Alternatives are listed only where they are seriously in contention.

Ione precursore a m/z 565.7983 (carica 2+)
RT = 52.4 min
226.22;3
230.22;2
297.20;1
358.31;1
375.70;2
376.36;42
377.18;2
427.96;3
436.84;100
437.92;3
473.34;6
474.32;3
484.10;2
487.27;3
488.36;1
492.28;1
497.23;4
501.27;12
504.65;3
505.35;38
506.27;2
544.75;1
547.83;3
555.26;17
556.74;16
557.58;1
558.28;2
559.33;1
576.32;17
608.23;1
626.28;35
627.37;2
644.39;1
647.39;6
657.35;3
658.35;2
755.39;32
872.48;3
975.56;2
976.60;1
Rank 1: [Acetyl]-SEPQAAEK[TMT6plex] [0.99]
Chemical formula: C45[13C]4H80N11[15N]O18
Calculated mass: 1129.5818 Da
Precursor error: +0.2 ppm
Intensity explained: 87%
Protein: Histone H2B (PAPYR_3997, A0ABQ8UJD0)
Location: 2-9
Species: Paratrimastix pyriformis
Precursor neutral mass: 1129.582 Da
Fragment matches:
226.22;3 = ?
230.22;2 = ?
297.20;1 = ?
358.31;1 = ?
375.70;2 = ?
376.36;42 = y(1)
377.18;2 = y(1) M+1
427.96;3 = ?
436.84;100 = y(6)++
437.92;3 = ?
473.34;6 = ?
474.32;3 = ?
484.10;2 = b(4)
487.27;3 = y(2)-H2O
488.36;1 = ?
492.28;1 = ?
497.23;4 = ?
501.27;12 = y(7)++
504.65;3 = ?
505.35;38 = y(2)
506.27;2 = y(2) M+1
544.75;1 = ?
547.83;3 = ?
555.26;17 = b(5)
556.74;16 = parent-H2O++
557.58;1 = ?
558.28;2 = ?
559.33;1 = ?
576.32;17 = y(3)
608.23;1 = b(6)-H2O
626.28;35 = b(6)
627.37;2 = b(6) M+1
644.39;1 = ?
647.39;6 = y(4)
657.35;3 = ?
658.35;2 = ?
755.39;32 = b(7)
872.48;3 = y(6)
975.56;2 = ?
976.60;1 = ?

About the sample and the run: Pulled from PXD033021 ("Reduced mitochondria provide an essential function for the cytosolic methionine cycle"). Sample organism: Paratrimastix pyriformis. Digestion of the proteins employed trypsin. The instrument in this experiment was Orbitrap Fusion; ions were fragmented by CID. Fragment m/z values are accurate only to about 0.5.